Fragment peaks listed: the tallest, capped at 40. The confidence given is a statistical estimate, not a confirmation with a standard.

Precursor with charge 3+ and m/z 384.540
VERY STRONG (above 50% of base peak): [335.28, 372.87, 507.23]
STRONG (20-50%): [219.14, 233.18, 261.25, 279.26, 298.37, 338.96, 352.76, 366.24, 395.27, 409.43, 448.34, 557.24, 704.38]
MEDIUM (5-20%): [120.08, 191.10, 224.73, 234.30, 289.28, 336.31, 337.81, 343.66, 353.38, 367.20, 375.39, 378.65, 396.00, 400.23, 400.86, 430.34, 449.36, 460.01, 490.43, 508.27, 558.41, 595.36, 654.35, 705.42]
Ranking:
#1 DGRLDFLTSK	near certain
Bonds covered: 5 of 9 | Measured neutral mass: 1150.598 Da
Peak annotations: 120.08: imm. F, 224.73: y4++, 279.26: b5++, 289.28: y5-H2O++, 298.37: y5++, 335.28: y3+, 343.66: b6-H2O++, 352.76: b6++, 378.65: precursor-H2O+++, 400.23: b7-H2O++, 409.43: b7++, 430.34: y4-H2O+, 448.34: y4+, 449.36: y4+ M+1, 460.01: b8++, 490.43: y8++, 557.24: b5+, 558.41: b5+ M+1, 595.36: y5+, 704.38: b6+, 705.42: b6+ M+1

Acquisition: Species listed for the study: Bathymodiolus thermophilus and Bathymodiolus azoricus. Sample conditions: material: gill tissue. Proteins were digested with trypsin. Fragment m/z values are accurate only to about 0.5.